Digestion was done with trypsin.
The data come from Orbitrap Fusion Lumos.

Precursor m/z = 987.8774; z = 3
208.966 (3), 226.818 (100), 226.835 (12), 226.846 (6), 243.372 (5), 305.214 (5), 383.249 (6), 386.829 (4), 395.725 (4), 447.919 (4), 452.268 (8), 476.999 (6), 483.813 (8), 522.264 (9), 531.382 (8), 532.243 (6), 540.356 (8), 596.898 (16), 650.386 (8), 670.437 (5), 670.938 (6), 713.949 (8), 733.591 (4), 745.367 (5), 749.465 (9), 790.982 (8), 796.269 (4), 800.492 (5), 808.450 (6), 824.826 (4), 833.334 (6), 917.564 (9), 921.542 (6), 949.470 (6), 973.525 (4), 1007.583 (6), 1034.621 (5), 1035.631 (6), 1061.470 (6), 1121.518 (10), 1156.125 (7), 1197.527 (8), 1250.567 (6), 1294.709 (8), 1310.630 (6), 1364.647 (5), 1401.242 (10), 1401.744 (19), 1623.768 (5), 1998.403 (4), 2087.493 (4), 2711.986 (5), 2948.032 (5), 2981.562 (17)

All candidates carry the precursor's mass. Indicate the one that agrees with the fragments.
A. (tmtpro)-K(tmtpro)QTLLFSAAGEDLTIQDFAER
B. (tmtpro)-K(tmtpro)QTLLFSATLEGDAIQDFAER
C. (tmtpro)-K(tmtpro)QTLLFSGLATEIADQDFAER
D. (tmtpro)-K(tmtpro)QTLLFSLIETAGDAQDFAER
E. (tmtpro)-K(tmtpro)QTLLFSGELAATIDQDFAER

B
The counts of b and y ions that match are 7 for A, 10 for B, 6 for C, 6 for D and 6 for E.

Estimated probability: 99%
Peaks accounted for:
ion	m/z
b5²⁺	596.898
y10	1121.518
b8²⁺	749.465
y4	522.264
b3²⁺	483.813
b7²⁺	713.949
b9-H2O²⁺	790.982
b4²⁺	540.356
y11	1250.567
y8	949.470
b6²⁺ isotope	670.938
b6²⁺	670.437
tag ion	305.214